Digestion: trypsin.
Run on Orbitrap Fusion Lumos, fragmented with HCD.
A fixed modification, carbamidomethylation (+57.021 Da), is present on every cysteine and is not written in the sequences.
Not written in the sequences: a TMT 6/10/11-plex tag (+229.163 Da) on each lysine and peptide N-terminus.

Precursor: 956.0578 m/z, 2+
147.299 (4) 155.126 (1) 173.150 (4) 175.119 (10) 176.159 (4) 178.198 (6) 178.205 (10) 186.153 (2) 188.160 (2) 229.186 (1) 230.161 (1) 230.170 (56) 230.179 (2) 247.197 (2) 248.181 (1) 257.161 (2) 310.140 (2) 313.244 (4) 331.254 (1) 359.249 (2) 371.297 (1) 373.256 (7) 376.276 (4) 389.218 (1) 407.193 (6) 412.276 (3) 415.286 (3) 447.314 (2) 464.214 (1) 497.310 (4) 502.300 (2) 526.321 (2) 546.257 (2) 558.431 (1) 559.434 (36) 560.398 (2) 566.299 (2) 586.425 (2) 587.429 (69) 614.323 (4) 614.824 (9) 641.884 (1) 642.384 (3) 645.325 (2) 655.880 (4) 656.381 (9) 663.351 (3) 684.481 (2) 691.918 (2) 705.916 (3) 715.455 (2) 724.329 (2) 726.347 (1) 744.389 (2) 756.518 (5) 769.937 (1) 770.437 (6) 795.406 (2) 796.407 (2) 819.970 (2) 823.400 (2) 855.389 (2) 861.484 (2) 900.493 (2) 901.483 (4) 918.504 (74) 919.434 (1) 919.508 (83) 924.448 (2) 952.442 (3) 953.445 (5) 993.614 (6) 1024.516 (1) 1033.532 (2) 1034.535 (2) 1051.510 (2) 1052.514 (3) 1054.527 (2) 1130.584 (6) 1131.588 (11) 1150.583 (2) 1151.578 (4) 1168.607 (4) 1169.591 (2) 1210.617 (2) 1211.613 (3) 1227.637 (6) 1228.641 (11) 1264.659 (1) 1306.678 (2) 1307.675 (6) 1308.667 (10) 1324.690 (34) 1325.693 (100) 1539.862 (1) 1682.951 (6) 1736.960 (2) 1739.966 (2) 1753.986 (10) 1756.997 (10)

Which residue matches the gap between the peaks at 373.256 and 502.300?
Spacing 129.044 -> glutamate (E), residue mass 129.043.

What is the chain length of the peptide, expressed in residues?
The peptide has 13 residues.

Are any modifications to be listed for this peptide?
No modifications to list.

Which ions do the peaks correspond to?
175.119 [y1+], 373.256 [y3+], 502.300 [y4+], 861.484 [y7+], 918.504 [y8+], 1033.532 [y9+], 1130.584 [y10+], 1227.637 [y11+], 614.323 [y11++], 1324.690 [y12+], 587.429 [b1+], 684.481 [b2+], 993.614 [b5+], 655.880 [b8++], 769.937 [b10++], 257.161 [y2-NH3+], 900.493 [y8-H2O+], 901.483 [y8-NH3+], 1210.617 [y11-NH3+], 1306.678 [y12-H2O+], 1307.675 [y12-NH3+], 559.434 [a1+], 310.140 [PPD internal], 407.193 [PPPD internal], 464.214 [PPPDG internal], 230.170 [whole tag], 919.508 [y8+ isotope], 1034.535 [y9+ isotope], 1308.667 [y12-NH3+ isotope]

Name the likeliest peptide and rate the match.
KPPPDGPYVEVVR
Est. probability: 0.99